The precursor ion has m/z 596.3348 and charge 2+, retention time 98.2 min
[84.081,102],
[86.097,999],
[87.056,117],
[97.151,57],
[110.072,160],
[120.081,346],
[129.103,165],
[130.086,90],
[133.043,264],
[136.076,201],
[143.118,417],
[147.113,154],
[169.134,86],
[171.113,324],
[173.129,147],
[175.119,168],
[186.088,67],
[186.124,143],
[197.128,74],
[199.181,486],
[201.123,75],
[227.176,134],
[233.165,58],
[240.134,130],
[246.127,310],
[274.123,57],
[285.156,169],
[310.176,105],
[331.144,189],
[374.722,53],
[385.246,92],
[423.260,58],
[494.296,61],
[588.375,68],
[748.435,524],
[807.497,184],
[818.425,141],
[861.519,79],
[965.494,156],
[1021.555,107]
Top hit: AVC(+57.02)LPSILYR
Probability correct: 0.90
Modifications: carbamidomethylation on C3; Chemical formula: C54H90N14O14S; Precursor mass error: +5.8 ppm; Intensity explained: 62%; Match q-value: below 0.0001; Protein: Endoribonuclease Dicer (Dicer1, Q8R418); Observed mass: 1190.655 Da; Order taken from the database: A1-V2, P5-Y9
Annotation: immonium L/I (86.097) | immonium C(cam) (133.043) | immonium Y (136.076) | a2+ (143.118) | b2+ (171.113) | int SI-CO (173.129) | y1+ (175.119) | int IL-CO (199.181) | int SI (201.123) | int IL (227.176) | int C(+57.02)L-CO (246.127) | int C(+57.02)L (274.123) | b3+ (331.144) | y6++ (374.722) | y6+ (748.435) | y7+ (861.519) | y8+ (1021.555)
Likely co-fragmented peptide: VANVSLLALYK [z=2] - y1+ (147.113) | b3+ (285.156) | y2+ (310.176) | y3+ (423.260) | y4+ (494.296) | y7+ (807.497)

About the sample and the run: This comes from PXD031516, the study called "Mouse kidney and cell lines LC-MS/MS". The sample was taken from Mus musculus. Experimental condition: genotype: wild type. Proteins were subjected to digestion with trypsin. MS/MS fragmentation: HCD.